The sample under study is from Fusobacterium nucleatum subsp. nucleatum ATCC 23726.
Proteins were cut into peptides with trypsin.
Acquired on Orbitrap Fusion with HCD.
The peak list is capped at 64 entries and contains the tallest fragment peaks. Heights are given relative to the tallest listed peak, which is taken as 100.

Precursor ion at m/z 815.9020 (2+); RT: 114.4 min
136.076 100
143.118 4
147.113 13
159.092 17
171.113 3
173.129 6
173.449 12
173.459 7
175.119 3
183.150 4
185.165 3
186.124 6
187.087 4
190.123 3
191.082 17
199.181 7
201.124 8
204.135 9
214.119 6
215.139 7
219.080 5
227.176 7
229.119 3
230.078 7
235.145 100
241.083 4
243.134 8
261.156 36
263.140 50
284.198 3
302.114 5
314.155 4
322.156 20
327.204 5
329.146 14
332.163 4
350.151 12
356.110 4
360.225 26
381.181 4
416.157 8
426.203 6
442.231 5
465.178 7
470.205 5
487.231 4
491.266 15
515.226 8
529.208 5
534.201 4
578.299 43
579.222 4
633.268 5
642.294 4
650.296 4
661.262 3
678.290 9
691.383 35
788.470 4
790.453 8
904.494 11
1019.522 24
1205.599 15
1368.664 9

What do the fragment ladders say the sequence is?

The 2+ precursor at m/z 815.9020 corresponds to a neutral mass of 1629.789 Da.

From the C-terminus, the y series, with water plus one proton (19.018) as its origin:
y1 147.113: +128.095 = K
y2 204.135: +57.022 = G
y3 261.156: +57.021 = G
y4 360.225: +99.069 = V
y5 491.266: +131.041 = M
y6 578.299: +87.033 = S
y7 691.383: +113.084 = L/I
y8 790.453: +99.070 = V
y9 904.494: +114.041 = N
y10 1019.522: +115.028 = D
y11 1205.599: +186.077 = W
y12 1368.664: +163.065 = Y
From the final y ion to the whole peptide (MH+): 262.13 = a gap that fits V + Y (order open)

b-ion ladder, read starting at the N-terminus, from a single proton (1.007):
b2 263.140: +262.133 = a gap that fits V + Y (order open)
b3 426.203: +163.063 = Y

The steps fix (262.133 Da)YWDNVLSMVGGK, where a mass stands for residues that they leave open. Read L as L or I.

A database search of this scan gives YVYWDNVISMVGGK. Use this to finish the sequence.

The gap of 262.133 is YV, calculated 262.132.
Its calculated mass is 1629.786 Da, and the precursor gives 1629.789.

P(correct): 0.99
What each peak is:
imm. Y	136.076
y1	147.113
imm. W	159.092
int. IS-CO	173.129
y2-H2O	186.124
int. IS	201.124
y2	204.135
int. NV	214.119
int. SM	219.080
int. DN	230.078
a2	235.145
y3	261.156
b2	263.140
int. WD	302.114
int. ISM-H2O	314.155
int. YW-CO	322.156
int. NVI	327.204
int. DNV	329.146
int. ISM	332.163
int. YW	350.151
y4	360.225
int. WDN	416.157
b3	426.203
int. DNVI	442.231
int. YWD	465.178
y5	491.266
int. WDNV	515.226
y6	578.299
int. YWDN	579.222
y7	691.383
y8	790.453
y9	904.494
y10	1019.522
y11	1205.599
y12	1368.664